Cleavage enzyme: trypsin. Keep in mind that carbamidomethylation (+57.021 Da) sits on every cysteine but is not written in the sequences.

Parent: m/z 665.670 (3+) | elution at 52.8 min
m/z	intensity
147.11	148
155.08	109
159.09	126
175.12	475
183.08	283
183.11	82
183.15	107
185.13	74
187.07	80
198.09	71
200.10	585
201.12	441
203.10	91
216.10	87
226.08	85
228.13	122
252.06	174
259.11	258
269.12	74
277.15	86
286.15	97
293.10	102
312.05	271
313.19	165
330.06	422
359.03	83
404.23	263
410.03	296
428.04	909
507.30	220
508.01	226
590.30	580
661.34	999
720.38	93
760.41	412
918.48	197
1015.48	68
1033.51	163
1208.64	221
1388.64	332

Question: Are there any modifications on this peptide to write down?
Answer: Modifications to report: none.

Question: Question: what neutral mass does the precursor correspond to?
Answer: A neutral mass of 1993.988 Da follows from (m/z − 1.00728) × 3.

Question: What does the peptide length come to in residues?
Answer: Its length is 18 residues.

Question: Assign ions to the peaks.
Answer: 159.09 immonium W | 175.12 y1 | 183.08 b2-17 | 183.11 internal TV-18 | 185.13 internal AL | 198.09 internal NT-18 | 200.10 b2 | 201.12 internal TV | 216.10 internal NT | 228.13 internal LN | 277.15 internal LY | 313.19 b3 | 404.23 y3 | 590.30 y4 | 661.34 y5 | 760.41 y6 | 918.48 y8 | 1033.51 y9

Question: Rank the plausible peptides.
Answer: AQLYALNTSDGTVAWQTR
Posterior probability: 99%
Alternatives: nothing close